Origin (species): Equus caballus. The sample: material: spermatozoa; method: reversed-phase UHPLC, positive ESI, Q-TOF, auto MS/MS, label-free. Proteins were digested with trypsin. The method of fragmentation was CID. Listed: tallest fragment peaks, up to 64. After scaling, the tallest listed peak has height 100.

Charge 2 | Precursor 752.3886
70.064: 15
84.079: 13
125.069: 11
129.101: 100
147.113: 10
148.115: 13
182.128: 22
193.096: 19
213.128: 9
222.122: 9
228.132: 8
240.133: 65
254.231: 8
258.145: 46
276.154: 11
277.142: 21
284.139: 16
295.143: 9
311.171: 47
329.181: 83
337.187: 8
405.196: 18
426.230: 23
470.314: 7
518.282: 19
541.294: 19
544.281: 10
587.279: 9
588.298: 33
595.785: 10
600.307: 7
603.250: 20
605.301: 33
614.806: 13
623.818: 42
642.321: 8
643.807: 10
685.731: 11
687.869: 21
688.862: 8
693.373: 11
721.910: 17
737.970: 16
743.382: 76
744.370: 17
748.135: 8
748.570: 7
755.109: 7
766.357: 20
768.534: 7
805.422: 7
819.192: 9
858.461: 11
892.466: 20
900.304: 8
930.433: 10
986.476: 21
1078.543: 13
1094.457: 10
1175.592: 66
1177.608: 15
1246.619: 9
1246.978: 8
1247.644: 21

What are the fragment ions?
70.064 imm P | 129.101 y1-18 | 147.113 y1 | 240.133 b2-18 | 258.145 b2 | 276.154 y2 | 284.139 int. PW | 311.171 b3-18 | 329.181 b3 | 405.196 y3 | 426.230 b4 | 518.282 y4 | 541.294 b10-18^2+ | 588.298 y10^2+ | 614.806 b11^2+ | 623.818 y11^2+ | 687.869 y12^2+ | 743.382 parent-18^2+ | 805.422 y7 | 892.466 y8 | 986.476 b9 | 1078.543 y9 | 1175.592 y10 | 1246.619 y11

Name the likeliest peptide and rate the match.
{"EKAPWSSLSIEEK": 0.99}

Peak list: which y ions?
y1, y2, y3, y4, y7, y8, y9, y10, y11 and y12.